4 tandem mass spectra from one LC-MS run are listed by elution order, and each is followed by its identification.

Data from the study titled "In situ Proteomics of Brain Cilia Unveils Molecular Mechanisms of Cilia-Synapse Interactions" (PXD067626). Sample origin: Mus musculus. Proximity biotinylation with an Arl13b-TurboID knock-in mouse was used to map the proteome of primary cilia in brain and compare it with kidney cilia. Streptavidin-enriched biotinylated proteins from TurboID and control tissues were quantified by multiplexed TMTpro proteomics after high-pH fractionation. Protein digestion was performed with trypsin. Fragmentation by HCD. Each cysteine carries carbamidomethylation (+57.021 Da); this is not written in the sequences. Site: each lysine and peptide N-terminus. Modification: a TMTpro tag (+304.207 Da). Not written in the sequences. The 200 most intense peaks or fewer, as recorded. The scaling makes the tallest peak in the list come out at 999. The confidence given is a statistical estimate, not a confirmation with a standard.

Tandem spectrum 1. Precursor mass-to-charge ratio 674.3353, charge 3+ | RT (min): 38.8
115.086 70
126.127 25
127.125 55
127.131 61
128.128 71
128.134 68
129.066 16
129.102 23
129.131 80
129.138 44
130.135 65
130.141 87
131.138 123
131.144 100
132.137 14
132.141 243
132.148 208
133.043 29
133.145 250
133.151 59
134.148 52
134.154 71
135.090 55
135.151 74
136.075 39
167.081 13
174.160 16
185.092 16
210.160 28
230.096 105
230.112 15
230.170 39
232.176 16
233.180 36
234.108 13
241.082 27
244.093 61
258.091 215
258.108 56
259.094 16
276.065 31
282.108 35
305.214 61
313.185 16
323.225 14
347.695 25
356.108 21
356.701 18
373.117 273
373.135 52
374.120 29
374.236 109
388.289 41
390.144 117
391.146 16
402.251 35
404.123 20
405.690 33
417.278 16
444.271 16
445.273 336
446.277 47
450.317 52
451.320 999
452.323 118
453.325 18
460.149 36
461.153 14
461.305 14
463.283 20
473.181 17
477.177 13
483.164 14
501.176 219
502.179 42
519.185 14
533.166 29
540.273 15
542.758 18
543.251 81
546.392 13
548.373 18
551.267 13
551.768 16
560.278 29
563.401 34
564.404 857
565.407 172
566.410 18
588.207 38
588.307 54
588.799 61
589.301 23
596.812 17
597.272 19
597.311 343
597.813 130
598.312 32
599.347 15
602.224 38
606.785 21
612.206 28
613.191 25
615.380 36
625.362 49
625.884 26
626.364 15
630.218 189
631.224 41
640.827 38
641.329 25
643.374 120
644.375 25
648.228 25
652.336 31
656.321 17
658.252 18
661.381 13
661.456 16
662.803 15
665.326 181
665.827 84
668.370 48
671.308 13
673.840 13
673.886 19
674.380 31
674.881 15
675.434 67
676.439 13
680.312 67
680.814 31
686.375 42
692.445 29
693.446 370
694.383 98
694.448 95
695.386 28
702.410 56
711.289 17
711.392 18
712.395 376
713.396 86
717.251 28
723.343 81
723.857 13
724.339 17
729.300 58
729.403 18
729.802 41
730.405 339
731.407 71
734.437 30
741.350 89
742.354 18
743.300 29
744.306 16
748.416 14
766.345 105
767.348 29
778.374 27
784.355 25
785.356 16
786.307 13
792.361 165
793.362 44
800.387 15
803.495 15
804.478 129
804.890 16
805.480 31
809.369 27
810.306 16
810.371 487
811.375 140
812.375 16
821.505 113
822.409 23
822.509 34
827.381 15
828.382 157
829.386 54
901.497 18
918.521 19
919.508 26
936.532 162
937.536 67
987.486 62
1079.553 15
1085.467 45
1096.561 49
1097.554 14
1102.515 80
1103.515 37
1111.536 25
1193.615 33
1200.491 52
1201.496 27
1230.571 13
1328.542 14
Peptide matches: {"S[Phospho]APTSPCDQELK": "confident, 98%"}
Elemental formula: C70[13C]14H140N17[15N]4O31PS | Calculated monoisotopic mass: 2019.9834 Da | Error: +0.4 ppm
Fragment ions: 451.320 is y1 | 564.404 is y2 | 693.446 is y3 | 821.505 is y4 | 936.532 is y5 | 1096.561 is y6 | 1193.615 is y7 | 597.311 is y7^2+ | 640.827 is y8^2+ | 543.251 is b2 | 741.350 is b4 | 828.382 is b5 | 1085.467 is b7 | 1200.491 is b8 | 1328.542 is b9 | 546.392 is y2-H2O | 675.434 is y3-H2O | 803.495 is y4-H2O | 804.478 is y4-NH3 | 402.251 is y4-H2O^2+ | 918.521 is y5-H2O | 919.508 is y5-NH3 | 540.273 is y6-NH3^2+ | 588.307 is y7-H2O^2+ | 588.799 is y7-NH3^2+ | 445.273 is b2-H3PO4 | 643.374 is b4-H3PO4 | 723.343 is b4-H2O | 730.405 is b5-H3PO4 | 810.371 is b5-H2O | 987.486 is b7-H3PO4 | 1102.515 is b8-H3PO4 | 1230.571 is b9-H3PO4 | 800.387 is a5 | 167.081 is SP-H2O internal | 185.092 is SP internal | 230.096 is PC-CO internal | 230.112 is QE-CO internal | 244.093 is DQ internal | 258.091 is PC internal | 258.108 is QE internal | 276.065 is CD internal | 373.117 is PCD internal | 373.135 is DQE internal | 404.123 is CDQ internal | 460.149 is SPCD internal | 501.176 is PCDQ internal | 533.166 is CDQE internal | 630.218 is PCDQE internal | 658.252 is PTSPCD internal | 743.300 is PCDQEL internal | 133.043 is Imm-C(cam) | 305.214 is intact tag | 126.127 is tag reporter | 127.125 is tag reporter | 127.131 is tag reporter | 128.128 is tag reporter | 128.134 is tag reporter | 129.131 is tag reporter | 129.138 is tag reporter | 130.135 is tag reporter | 130.141 is tag reporter | 131.138 is tag reporter | 131.144 is tag reporter | 132.137 is tag reporter | 132.141 is tag reporter | 132.148 is tag reporter | 133.145 is tag reporter | 133.151 is tag reporter | 134.148 is tag reporter | 134.154 is tag reporter | 135.151 is tag reporter | 259.094 is PC internal M+1 | 374.120 is PCD internal M+1 | 446.277 is b2-H3PO4 M+1 | 452.323 is y1 M+1 | 453.325 is y1 M+2 | 461.153 is SPCD internal M+1 | 502.179 is PCDQ internal M+1 | 565.407 is y2 M+1 | 566.410 is y2 M+2 | 589.301 is y7-NH3^2+ M+1 | 597.813 is y7^2+ M+1 | 598.312 is y7^2+ M+2 | 631.224 is PCDQE internal M+1 | 641.329 is y8^2+ M+1 | 644.375 is b4-H3PO4 M+1 | 676.439 is y3-H2O M+1 | 694.448 is y3 M+1 | 731.407 is b5-H3PO4 M+1 | 742.354 is b4 M+1 | 744.306 is PCDQEL internal M+1 | 805.480 is y4-NH3 M+1 | 811.375 is b5-H2O M+1 | 812.375 is b5-H2O M+2 | 822.509 is y4 M+1 | 829.386 is b5 M+1 | 937.536 is y5 M+1 | 1103.515 is b8-H3PO4 M+1 | 1201.496 is b8 M+1

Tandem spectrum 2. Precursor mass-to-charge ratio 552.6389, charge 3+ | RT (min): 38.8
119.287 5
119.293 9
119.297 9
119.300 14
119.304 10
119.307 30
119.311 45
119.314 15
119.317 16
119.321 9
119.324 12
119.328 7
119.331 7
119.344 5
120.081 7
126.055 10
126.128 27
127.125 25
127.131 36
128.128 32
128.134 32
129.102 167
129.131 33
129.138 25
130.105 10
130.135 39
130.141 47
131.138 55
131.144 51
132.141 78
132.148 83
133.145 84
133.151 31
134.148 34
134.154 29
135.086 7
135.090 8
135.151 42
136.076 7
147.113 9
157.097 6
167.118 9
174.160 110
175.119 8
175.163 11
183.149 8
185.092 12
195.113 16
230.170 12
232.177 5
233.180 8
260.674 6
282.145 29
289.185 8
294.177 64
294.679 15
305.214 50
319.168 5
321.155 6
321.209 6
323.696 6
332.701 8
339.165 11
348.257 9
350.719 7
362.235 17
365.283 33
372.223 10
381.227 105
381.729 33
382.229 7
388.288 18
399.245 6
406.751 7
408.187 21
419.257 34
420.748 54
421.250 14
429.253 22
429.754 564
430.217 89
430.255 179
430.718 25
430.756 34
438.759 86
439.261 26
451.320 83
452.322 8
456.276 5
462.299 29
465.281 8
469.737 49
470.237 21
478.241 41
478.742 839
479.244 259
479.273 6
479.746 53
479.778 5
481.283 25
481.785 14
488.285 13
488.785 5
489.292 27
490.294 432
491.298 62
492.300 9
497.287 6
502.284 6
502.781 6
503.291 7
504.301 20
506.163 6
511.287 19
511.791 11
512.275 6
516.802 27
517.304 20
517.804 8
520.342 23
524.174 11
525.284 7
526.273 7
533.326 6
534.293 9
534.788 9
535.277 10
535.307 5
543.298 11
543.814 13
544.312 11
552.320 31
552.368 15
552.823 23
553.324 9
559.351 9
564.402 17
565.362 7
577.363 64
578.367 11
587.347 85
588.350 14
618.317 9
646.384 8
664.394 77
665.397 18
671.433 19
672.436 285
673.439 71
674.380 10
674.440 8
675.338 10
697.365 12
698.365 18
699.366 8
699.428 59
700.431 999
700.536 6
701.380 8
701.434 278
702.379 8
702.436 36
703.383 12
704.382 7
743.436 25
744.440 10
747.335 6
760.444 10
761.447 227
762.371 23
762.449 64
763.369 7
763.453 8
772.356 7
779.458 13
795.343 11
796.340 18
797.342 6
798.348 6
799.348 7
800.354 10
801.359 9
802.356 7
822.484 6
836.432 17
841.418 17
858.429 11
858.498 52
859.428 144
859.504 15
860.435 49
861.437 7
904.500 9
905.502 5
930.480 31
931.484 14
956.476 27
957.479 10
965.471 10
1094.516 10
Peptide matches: {"GGAPLPPSGS[Phospho]K": "confident, 98%"}
Elemental formula: C58[13C]14H121N14[15N]4O23P | Calculated monoisotopic mass: 1654.8941 Da | Error: +0.5 ppm
Fragment ions: 451.320 is y1 | 618.317 is y2 | 675.338 is y3 | 762.371 is y4 | 859.428 is y5 | 430.217 is y5^2+ | 956.476 is y6 | 478.742 is y6^2+ | 362.235 is b1 | 419.257 is b2 | 490.294 is b3 | 587.347 is b4 | 700.431 is b5 | 520.342 is y2-H3PO4 | 260.674 is y2-H3PO4^2+ | 577.363 is y3-H3PO4 | 289.185 is y3-H3PO4^2+ | 664.394 is y4-H3PO4 | 332.701 is y4-H3PO4^2+ | 761.447 is y5-H3PO4 | 841.418 is y5-H2O | 381.227 is y5-H3PO4^2+ | 858.498 is y6-H3PO4 | 429.754 is y6-H3PO4^2+ | 469.737 is y6-H2O^2+ | 462.299 is a3 | 559.351 is a4 | 672.436 is a5 | 157.097 is PS-CO internal | 167.118 is PP-CO internal | 185.092 is PS internal | 195.113 is PP internal | 282.145 is PPS internal | 339.165 is PPSG internal | 506.163 is PPSGS[Phospho] internal | 305.214 is intact tag | 126.128 is tag reporter | 127.125 is tag reporter | 127.131 is tag reporter | 128.128 is tag reporter | 128.134 is tag reporter | 129.131 is tag reporter | 129.138 is tag reporter | 130.135 is tag reporter | 130.141 is tag reporter | 131.138 is tag reporter | 131.144 is tag reporter | 132.141 is tag reporter | 132.148 is tag reporter | 133.145 is tag reporter | 133.151 is tag reporter | 134.148 is tag reporter | 134.154 is tag reporter | 135.151 is tag reporter | 381.729 is y5-H3PO4^2+ M+1 | 382.229 is y5-H3PO4^2+ M+2 | 430.255 is y6-H3PO4^2+ M+1 | 430.718 is y5^2+ M+1 | 430.756 is y6-H3PO4^2+ M+2 | 452.322 is y1 M+1 | 470.237 is y6-H2O^2+ M+1 | 479.244 is y6^2+ M+1 | 479.746 is y6^2+ M+2 | 491.298 is b3 M+1 | 492.300 is b3 M+2 | 578.367 is y3-H3PO4 M+1 | 588.350 is b4 M+1 | 665.397 is y4-H3PO4 M+1 | 673.439 is a5 M+1 | 674.440 is a5 M+2 | 701.434 is b5 M+1 | 702.436 is b5 M+2 | 762.449 is y5-H3PO4 M+1 | 763.369 is y4 M+1 | 763.453 is y5-H3PO4 M+2 | 859.504 is y6-H3PO4 M+1 | 860.435 is y5 M+1 | 861.437 is y5 M+2 | 957.479 is y6 M+1

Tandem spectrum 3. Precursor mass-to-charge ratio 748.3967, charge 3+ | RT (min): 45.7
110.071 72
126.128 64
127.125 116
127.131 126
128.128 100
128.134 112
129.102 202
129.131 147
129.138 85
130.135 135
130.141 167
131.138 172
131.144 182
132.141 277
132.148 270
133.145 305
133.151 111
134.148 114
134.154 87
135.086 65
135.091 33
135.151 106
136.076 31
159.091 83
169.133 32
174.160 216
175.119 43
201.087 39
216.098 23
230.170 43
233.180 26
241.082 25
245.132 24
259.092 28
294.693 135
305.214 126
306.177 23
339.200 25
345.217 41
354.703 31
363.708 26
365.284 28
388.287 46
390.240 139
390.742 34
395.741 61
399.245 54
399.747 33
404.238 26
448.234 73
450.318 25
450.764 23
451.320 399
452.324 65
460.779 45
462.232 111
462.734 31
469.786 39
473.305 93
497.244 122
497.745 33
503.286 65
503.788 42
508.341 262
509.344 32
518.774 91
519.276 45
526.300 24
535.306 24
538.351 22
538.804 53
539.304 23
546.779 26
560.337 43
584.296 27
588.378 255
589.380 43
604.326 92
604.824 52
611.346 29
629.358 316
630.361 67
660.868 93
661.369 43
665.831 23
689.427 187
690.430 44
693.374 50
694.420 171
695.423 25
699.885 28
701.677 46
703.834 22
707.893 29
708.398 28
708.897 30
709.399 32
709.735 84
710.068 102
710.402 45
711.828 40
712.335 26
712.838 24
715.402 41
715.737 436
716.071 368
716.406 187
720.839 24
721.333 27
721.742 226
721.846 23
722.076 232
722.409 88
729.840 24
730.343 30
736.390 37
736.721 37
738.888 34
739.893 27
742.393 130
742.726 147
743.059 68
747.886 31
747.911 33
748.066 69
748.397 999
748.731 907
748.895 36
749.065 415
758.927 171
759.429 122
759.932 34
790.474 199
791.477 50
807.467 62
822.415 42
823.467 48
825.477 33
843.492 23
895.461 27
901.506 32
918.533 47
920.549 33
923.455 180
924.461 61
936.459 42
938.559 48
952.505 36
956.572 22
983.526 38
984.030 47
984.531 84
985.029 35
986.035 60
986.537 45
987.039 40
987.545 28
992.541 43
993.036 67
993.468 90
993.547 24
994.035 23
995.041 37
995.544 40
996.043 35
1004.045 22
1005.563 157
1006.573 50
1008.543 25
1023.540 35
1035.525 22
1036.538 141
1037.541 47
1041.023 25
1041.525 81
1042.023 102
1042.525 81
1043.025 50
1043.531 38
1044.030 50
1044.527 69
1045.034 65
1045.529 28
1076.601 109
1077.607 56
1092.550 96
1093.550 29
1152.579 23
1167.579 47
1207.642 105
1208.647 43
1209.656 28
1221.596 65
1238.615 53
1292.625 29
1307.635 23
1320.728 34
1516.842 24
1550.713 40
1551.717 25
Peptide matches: {"PASS[Phospho]PVIMASQTTHK": "confident, 99%"}
Elemental formula: C82[13C]14H162N21[15N]4O31PS | Calculated monoisotopic mass: 2242.1678 Da | Error: +0.2 ppm
Fragment ions: 451.320 is y1 | 588.378 is y2 | 294.693 is y2^2+ | 689.427 is y3 | 345.217 is y3^2+ | 790.474 is y4 | 395.741 is y4^2+ | 918.533 is y5 | 1005.563 is y6 | 503.286 is y6^2+ | 1076.601 is y7 | 538.804 is y7^2+ | 1207.642 is y8 | 604.326 is y8^2+ | 1320.728 is y9 | 660.868 is y9^2+ | 1516.842 is y11 | 758.927 is y11^2+ | 473.305 is b2 | 560.337 is b3 | 923.455 is b6 | 1036.538 is b7 | 1167.579 is b8 | 1238.615 is b9 | 901.506 is y5-NH3 | 450.764 is y5-H2O^2+ | 629.358 is b4-H3PO4 | 825.477 is b6-H3PO4 | 938.559 is b7-H3PO4 | 1307.635 is b10-H2O | 895.461 is a6 | 1008.543 is a7 | 715.737 is parent-H3PO4^3+ | 742.393 is parent-H2O^3+ | 748.397 is parent^3+ | 216.098 is SQ internal | 245.132 is IM internal | 110.071 is Imm-H | 305.214 is intact tag | 126.128 is tag reporter | 127.125 is tag reporter | 127.131 is tag reporter | 128.128 is tag reporter | 128.134 is tag reporter | 129.131 is tag reporter | 129.138 is tag reporter | 130.135 is tag reporter | 130.141 is tag reporter | 131.138 is tag reporter | 131.144 is tag reporter | 132.141 is tag reporter | 132.148 is tag reporter | 133.145 is tag reporter | 133.151 is tag reporter | 134.148 is tag reporter | 134.154 is tag reporter | 135.151 is tag reporter | 452.324 is y1 M+1 | 503.788 is y6^2+ M+1 | 539.304 is y7^2+ M+1 | 589.380 is y2 M+1 | 604.824 is y8^2+ M+1 | 630.361 is b4-H3PO4 M+1 | 661.369 is y9^2+ M+1 | 690.430 is y3 M+1 | 716.071 is parent-H3PO4^3+ M+1 | 716.406 is parent-H3PO4^3+ M+2 | 742.726 is parent-H2O^3+ M+1 | 743.059 is parent-H2O^3+ M+2 | 748.731 is parent^3+ M+1 | 749.065 is parent^3+ M+2 | 759.429 is y11^2+ M+1 | 759.932 is y11^2+ M+2 | 791.477 is y4 M+1 | 924.461 is b6 M+1 | 1006.573 is y6 M+1 | 1037.541 is b7 M+1 | 1077.607 is y7 M+1 | 1208.647 is y8 M+1 | 1209.656 is y8 M+2

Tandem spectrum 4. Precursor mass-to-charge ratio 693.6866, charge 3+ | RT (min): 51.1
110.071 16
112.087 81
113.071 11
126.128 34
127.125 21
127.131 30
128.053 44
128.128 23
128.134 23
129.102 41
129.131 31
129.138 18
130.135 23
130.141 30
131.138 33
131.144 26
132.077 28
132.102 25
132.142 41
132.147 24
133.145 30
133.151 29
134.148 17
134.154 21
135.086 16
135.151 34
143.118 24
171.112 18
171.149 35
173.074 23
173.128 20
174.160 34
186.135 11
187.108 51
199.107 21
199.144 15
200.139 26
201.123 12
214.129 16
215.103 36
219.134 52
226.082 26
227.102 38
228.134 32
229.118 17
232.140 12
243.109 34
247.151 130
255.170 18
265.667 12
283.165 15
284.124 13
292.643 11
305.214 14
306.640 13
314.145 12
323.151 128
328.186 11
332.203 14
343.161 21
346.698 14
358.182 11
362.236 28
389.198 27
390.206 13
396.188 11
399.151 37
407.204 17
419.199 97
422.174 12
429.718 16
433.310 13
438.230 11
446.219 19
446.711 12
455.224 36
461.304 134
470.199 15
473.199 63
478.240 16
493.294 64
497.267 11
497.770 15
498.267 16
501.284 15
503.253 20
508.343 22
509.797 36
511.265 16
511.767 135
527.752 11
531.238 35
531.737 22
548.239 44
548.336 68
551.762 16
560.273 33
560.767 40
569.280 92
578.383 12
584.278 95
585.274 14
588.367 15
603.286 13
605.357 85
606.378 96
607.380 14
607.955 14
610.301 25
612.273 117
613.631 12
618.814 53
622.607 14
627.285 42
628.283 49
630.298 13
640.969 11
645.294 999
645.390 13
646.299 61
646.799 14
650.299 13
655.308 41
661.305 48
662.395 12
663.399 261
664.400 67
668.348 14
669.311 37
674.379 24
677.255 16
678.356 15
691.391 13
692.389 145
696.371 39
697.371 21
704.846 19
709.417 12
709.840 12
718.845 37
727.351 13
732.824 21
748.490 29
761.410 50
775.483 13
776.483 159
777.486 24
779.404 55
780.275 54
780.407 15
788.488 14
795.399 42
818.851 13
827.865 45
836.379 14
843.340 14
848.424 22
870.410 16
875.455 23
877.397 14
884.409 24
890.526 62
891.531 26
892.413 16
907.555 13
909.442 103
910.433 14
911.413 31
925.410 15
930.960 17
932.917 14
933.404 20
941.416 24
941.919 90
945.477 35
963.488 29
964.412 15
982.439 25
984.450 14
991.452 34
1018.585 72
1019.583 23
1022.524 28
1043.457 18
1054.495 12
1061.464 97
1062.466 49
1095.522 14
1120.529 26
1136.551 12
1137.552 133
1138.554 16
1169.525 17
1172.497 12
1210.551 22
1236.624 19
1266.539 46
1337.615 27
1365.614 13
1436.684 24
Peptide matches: {"STIGLNQPST[Phospho]PTHAASI": "probable, 90%", "STIGLNQPS[Phospho]TPTHAASI": "unlikely, 5%"}
Elemental formula: C80[13C]7H145N22[15N]2O32P | Calculated monoisotopic mass: 2078.0370 Da | Error: +0.5 ppm | Peptide ends: one end was not made by the enzyme
Fragment ions (top candidate): 219.134 is y2 | 498.267 is y5 | 696.371 is y7 | 964.412 is y9 | 1061.464 is y10 | 531.238 is y10^2+ | 493.294 is b2 | 606.378 is b3 | 663.399 is b4 | 776.483 is b5 | 890.526 is b6 | 1018.585 is b7 | 930.960 is b15^2+ | 201.123 is y2-H2O | 678.356 is y7-H2O | 779.404 is y8-H3PO4 | 963.488 is y10-H3PO4 | 1043.457 is y10-H2O | 1172.497 is y11-NH3 | 588.367 is b3-H2O | 645.390 is b4-H2O | 578.383 is a3 | 748.490 is a5 | 110.071 is Imm-H | 305.214 is intact tag | 126.128 is tag reporter | 127.125 is tag reporter | 127.131 is tag reporter | 128.128 is tag reporter | 128.134 is tag reporter | 129.131 is tag reporter | 129.138 is tag reporter | 130.135 is tag reporter | 130.141 is tag reporter | 131.138 is tag reporter | 131.144 is tag reporter | 132.142 is tag reporter | 132.147 is tag reporter | 133.145 is tag reporter | 133.151 is tag reporter | 134.148 is tag reporter | 134.154 is tag reporter | 135.151 is tag reporter | 531.737 is y10^2+ M+1 | 607.380 is b3 M+1 | 664.400 is b4 M+1 | 697.371 is y7 M+1 | 777.486 is b5 M+1 | 780.407 is y8-H3PO4 M+1 | 891.531 is b6 M+1 | 1019.583 is b7 M+1 | 1062.466 is y10 M+1